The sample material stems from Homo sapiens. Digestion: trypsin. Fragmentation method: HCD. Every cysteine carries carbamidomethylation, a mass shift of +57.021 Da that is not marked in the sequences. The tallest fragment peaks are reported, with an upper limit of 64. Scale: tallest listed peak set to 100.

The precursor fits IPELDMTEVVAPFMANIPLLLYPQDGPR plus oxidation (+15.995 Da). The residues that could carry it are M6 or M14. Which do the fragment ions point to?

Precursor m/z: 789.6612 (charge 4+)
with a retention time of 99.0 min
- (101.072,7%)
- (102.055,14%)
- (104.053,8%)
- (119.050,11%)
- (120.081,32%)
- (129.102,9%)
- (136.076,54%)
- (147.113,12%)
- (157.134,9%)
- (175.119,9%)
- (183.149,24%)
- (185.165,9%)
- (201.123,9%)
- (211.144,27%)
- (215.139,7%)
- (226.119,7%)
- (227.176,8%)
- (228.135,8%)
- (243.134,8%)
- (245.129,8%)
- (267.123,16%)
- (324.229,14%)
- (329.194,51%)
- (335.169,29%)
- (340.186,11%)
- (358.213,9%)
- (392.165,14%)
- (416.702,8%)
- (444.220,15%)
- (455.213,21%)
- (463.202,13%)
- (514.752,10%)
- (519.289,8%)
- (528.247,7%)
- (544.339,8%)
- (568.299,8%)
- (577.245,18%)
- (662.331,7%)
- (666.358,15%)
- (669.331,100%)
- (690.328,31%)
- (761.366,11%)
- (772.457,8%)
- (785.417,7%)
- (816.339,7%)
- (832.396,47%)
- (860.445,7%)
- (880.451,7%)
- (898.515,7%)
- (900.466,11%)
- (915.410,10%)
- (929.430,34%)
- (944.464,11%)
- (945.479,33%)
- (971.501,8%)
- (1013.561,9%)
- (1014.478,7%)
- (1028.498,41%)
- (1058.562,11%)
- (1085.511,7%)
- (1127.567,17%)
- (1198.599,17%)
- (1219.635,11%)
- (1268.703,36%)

Localization to M14 is in line with b(8) at 929.430, b(9) at 1028.498 and b(11) at 1198.599; localization to M6 is not. Site assignment: M14 (IPELDMTEVVAPFM[Oxidation]ANIPLLLYPQDGPR).

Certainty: almost certain
Assigned peaks:
m/z 669.331: y(6)
m/z 136.076: imm(Y)
m/z 329.194: y(3)
m/z 832.396: y(7)
m/z 1028.498: b(9)
m/z 1268.703: y(11)
m/z 929.430: b(8)
m/z 945.479: y(8)
m/z 120.081: imm(F)
m/z 690.328: internal-PFM[Oxidation]ANI
m/z 335.169: y(6)^2+
m/z 211.144: b(2)
m/z 183.149: a(2)
m/z 455.213: internal-PELD
m/z 577.245: internal-PFM[Oxidation]AN
m/z 1198.599: b(11)
m/z 1127.567: b(10)
m/z 444.220: y(4)
m/z 102.055: imm(E)
m/z 324.229: internal-IPL
m/z 392.165: internal-PFM[Oxidation]
m/z 463.202: internal-APFM[Oxidation]
m/z 1058.562: y(9)
m/z 340.186: b(3)
m/z 175.119: y(1)
m/z 227.176: internal-LL
m/z 243.134: internal-EL
m/z 416.702: y(7)^2+
m/z 245.129: internal-PF
m/z 228.135: internal-NI
m/z 104.053: imm(M)
m/z 568.299: b(5)
m/z 215.139: internal-EL-CO
m/z 226.119: internal-PQ
m/z 101.072: imm(Q)